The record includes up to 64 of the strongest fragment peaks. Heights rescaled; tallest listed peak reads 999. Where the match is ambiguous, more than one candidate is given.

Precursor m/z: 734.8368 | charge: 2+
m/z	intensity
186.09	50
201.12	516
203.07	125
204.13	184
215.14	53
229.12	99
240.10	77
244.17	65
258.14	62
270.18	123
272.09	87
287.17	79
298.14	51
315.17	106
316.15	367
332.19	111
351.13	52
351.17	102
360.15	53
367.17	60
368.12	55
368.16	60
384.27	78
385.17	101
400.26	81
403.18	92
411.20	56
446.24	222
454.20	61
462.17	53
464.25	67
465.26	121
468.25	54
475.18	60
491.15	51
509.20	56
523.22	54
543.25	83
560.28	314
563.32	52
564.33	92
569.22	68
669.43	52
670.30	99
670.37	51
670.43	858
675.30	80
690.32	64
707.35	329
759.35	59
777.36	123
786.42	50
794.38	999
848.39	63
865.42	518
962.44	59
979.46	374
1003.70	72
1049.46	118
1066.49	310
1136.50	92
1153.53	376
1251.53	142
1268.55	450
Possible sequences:
#1 SLDSSNASFNNQGK - 0.99
Elemental formula: C59H93N19O25
Intensity explained: 68%
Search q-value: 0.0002
Protein: Mediator of RNA polymerase II transcription subunit 1 (MED1, Q12321)
Location: 148-161
Taxon: Saccharomyces cerevisiae
Neutral mass: 1467.659 Da
Ion assignments: 186.09 = int NA, 201.12 = b_2, 203.07 = int DS, 204.13 = y_2, 229.12 = int LD, 298.14 = b_3-H2O, 315.17 = y_3-NH3, 316.15 = b_3, 332.19 = y_3, 360.15 = int SSNA, 385.17 = b_4-H2O, 403.18 = b_4, 446.24 = y_4, 543.25 = y_5-NH3, 560.28 = y_5, 675.30 = b_7, 690.32 = y_6-NH3, 707.35 = y_6, 777.36 = y_7-NH3, 794.38 = y_7, 848.39 = y_8-NH3, 865.42 = y_8, 962.44 = y_9-NH3, 979.46 = y_9, 1049.46 = y_10-NH3, 1066.49 = y_10, 1136.50 = y_11-NH3, 1153.53 = y_11, 1251.53 = y_12-NH3, 1268.55 = y_12

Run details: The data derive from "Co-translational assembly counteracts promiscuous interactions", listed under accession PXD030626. Species sampled: Saccharomyces cerevisiae. Sample conditions: material: affinity pull-down eluate. Enzyme used for proteolysis: trypsin. Which instrument? Orbitrap Fusion Lumos. Fragments with a clear isotope pattern were recalculated as singly charged ions.